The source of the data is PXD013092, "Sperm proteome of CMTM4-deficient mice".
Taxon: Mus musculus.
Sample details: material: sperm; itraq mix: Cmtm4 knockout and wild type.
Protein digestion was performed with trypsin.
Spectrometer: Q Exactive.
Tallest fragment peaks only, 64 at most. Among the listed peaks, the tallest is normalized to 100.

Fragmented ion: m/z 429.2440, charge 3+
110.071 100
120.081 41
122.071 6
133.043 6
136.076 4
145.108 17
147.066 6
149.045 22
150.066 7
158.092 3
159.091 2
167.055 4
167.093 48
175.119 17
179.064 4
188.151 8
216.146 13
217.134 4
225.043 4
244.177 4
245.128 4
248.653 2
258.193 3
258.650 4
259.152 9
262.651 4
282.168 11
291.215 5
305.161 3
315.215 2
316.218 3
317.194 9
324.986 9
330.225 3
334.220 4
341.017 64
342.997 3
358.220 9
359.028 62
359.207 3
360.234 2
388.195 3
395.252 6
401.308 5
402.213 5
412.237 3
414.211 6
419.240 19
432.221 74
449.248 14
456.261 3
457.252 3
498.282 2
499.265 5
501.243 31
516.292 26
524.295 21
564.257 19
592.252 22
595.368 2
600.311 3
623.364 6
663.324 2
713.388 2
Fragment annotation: 175.119 [y(1) +R], 419.240 [y(3) +PF], 516.292 [y(4) +P], 258.650 [y(4) 2+], 282.168 [b(1) +(itraq4)-H], 395.252 [b(2) +I], 524.295 [b(3) +E], 262.651 [b(3) 2+], 623.364 [b(4) +V], 158.092 [y(1)-NH3], 305.161 [y(2)-NH3], 402.213 [y(3)-NH3], 498.282 [y(4)-H2O], 499.265 [y(4)-NH3], 595.368 [a(4)], 110.071 [Imm-H], 120.081 [Imm-F], 145.108 [intact tag]
Matches:
#1 (itraq4)-HIEVFPPFR	near certain
Monoisotopic mass: 1284.7101 Da
Error: +0.1 ppm
Cleavages seen: 7 of 8
From protein: Nuclear pore membrane glycoprotein 210-like (Nup210l, Q9D2F7)
Protein's organism: Mus musculus
Neutral mass: 1284.710 Da